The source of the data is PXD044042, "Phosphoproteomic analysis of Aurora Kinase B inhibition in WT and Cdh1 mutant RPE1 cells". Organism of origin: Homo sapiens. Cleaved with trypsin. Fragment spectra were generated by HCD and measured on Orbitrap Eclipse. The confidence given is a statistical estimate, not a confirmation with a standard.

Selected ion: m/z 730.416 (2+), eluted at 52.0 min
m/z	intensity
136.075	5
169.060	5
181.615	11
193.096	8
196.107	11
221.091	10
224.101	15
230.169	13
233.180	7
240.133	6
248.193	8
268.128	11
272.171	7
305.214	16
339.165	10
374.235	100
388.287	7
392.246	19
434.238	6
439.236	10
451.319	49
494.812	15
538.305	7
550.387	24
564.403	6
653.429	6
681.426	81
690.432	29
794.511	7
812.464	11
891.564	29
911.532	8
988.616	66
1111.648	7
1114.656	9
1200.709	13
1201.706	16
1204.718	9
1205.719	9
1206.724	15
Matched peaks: y1 451.319, y2 550.387, y3 681.426, y4 794.511, y5 891.564, y6 988.616, y6^2 494.812, b5-98 812.464, b6-98 911.532, int(PPLM) 439.236, int(PPLMV) 538.305, whole tag 305.214
ID: [TMTpro]-S[Phospho]PPLMVK[TMTpro]
Posterior probability: 99%
Modified residues: a TMTpro tag on the N-terminus, phosphorylation on S1 and a TMTpro tag on K7; Molecular formula: C51[13C]14H113N10[15N]4O18PS; Intensity explained: 46%; Backbone bonds with an ion: 6 of 6; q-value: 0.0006; Measured neutral mass: 1458.817 Da; Residues the ladder does not order: none